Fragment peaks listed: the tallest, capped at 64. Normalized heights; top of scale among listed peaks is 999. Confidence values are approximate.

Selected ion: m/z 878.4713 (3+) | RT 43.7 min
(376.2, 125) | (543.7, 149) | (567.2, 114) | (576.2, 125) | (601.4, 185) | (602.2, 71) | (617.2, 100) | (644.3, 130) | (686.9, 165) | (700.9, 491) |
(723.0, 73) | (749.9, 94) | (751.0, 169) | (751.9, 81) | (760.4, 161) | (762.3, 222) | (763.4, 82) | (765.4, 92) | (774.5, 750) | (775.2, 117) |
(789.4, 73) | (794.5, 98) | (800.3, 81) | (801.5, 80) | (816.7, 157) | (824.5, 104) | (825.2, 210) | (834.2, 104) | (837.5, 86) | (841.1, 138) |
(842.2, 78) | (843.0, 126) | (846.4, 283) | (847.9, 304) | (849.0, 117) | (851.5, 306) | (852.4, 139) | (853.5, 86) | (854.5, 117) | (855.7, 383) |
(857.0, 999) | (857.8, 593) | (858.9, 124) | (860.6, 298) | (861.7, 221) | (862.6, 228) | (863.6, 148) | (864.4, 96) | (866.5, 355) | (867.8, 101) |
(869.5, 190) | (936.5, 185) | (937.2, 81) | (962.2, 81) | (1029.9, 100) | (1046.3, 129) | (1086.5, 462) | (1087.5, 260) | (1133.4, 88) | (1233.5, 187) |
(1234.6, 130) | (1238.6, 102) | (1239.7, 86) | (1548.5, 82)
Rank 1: (tmt)-SFVC(cam)HADSPGIFPVQWSLK(tmt)
P(correct): 99%
Close rivals: none in contention
PTMs: a TMT 6/10/11-plex tag on the N-terminus, carbamidomethylation on C4 and a TMT 6/10/11-plex tag on K19; Molecular formula: C117[13C]8H187N27[15N]2O31S; Intensity explained: 38%; Bonds covered: 10 of 18; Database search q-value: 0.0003; Protein match: Scm-like with four MBT domains protein 1 (SFMBT1, Q9UHJ3); Neutral mass: 2632.392 Da; Stretches of unproven order: S1-C4, H5-A6, P9-G10, P13-Q15, S17-L18
Ion assignments: b12^2+ 774.5 | b11^2+ 700.9 | y7 1086.5 | y13^2+ 851.5 | y7 13C 1087.5 | y4 762.3 | y8 1233.5 | b15^2+ 936.5 | y11^2+ 751.0 | y7^2+ 543.7 | b10^2+ 644.3 | y8 13C 1234.6 | b7 1046.3 | y3 576.2 | y1 376.2 | b8^2+ 567.2 | b16^2+ 1029.9 | y8^2+ 617.2 | y12^2+ 794.5 | b12-H2O^2+ 765.4 | b8 1133.4 | y4 13C 763.4 | b4 723.0

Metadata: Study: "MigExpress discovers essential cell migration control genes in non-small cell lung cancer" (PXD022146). The sample derives from Homo sapiens. Proteomes of 54 non-small cell lung cancer cell lines, classed by measured migration speed, were profiled to find genes whose expression differs between fast- and slow-migrating cells. Cell lines were multiplexed with TMT10plex together with a pooled reference, and each plex was fractionated before LC-MS. Experimental condition: material: cultured cells (cell lysate); medium: RPMI with 10% FBS. Protease for the digest: trypsin. Tandem mass spectra were obtained on Orbitrap Fusion Lumos by means of CID fragmentation. Fragments were measured at unit resolution, so match them within 0.5 m/z.